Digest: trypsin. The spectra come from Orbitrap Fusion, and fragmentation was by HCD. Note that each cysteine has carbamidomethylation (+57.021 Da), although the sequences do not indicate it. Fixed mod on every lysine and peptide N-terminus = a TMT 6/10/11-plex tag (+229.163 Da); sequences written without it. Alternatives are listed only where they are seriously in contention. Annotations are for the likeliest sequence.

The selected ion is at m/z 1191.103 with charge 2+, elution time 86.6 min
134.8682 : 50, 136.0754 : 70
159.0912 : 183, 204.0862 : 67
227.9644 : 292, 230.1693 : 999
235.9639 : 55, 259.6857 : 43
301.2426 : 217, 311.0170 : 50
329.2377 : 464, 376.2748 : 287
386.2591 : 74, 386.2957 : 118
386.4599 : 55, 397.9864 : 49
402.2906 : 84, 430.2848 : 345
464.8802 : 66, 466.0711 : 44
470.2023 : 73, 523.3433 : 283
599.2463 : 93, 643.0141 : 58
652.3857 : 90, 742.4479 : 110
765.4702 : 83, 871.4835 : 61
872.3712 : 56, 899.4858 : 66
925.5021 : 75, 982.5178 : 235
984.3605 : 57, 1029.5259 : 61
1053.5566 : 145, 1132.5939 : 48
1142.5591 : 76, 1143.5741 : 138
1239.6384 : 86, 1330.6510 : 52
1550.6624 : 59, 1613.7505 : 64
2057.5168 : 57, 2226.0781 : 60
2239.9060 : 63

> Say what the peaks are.
y(1)	376.27
y(2)	523.34
y(3)	652.39
y(4)	765.47
y(5)	925.50
y(6)	982.52
y(7)	1053.56
y(8)	1239.64
b(1)	329.24
b(2)	430.28
b(6)	899.49
b(8)	1142.56
a(1)	301.24
a(2)	402.29
a(6)	871.48
PGWE internal	470.20
PGWEE internal	599.25
imm(W)	159.09
intact tag	230.17

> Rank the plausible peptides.
VTPGWEENWAGCLEFK
P(correct): 0.99

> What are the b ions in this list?
b1, b2, b6 and b8.

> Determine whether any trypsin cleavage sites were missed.
Zero missed sites.

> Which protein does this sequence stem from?
Glutathione S-transferase D1 (GstD1, P20432), residues 190 to 205.